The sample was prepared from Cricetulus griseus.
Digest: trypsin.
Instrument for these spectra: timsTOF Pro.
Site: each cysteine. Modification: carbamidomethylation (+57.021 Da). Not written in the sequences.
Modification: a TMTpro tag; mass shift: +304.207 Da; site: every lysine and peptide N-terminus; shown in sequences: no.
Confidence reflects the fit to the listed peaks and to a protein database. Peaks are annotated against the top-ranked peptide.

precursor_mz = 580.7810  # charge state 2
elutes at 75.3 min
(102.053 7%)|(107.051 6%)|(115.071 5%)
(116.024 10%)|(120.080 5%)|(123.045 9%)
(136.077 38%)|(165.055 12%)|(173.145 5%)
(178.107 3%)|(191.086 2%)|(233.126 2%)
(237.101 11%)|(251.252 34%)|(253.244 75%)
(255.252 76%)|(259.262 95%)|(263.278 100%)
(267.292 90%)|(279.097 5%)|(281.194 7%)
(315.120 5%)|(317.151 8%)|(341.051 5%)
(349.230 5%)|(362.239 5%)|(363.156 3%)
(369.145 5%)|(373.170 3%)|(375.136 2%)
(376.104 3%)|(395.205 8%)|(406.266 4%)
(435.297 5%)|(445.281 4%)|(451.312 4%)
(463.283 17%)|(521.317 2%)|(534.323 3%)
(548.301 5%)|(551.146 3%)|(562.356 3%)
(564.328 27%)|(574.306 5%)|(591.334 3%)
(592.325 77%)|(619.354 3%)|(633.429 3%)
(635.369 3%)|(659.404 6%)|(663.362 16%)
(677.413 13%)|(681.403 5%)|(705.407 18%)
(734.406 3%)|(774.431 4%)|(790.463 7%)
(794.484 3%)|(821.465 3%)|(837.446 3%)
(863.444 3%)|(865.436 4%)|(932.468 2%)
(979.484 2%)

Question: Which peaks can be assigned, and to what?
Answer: b3 592.325, Imm-Y 136.077, a3 564.328, b4 705.407, b2 463.283, a4 677.413, b3-H2O 574.306, b1 362.239, y2-NH3 279.097, b5 865.436, a5 837.446, b6 979.484

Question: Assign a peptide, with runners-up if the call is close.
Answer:
- GTEICNY 0.95

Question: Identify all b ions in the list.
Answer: b1, b2, b3, b4, b5 and b6.

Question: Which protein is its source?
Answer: Equilibrative nucleoside transporter 4 (H671_4g12183, A0A061IA50), residues 60 to 66 (shared; other genes: 3).

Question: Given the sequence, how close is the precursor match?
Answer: Calculated m/z 580.7825 implies an error of -2.6 ppm.

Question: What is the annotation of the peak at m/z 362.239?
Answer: The ion b1 gives the peak at m/z 362.239; it corresponds to the first residue (G), charge 1+.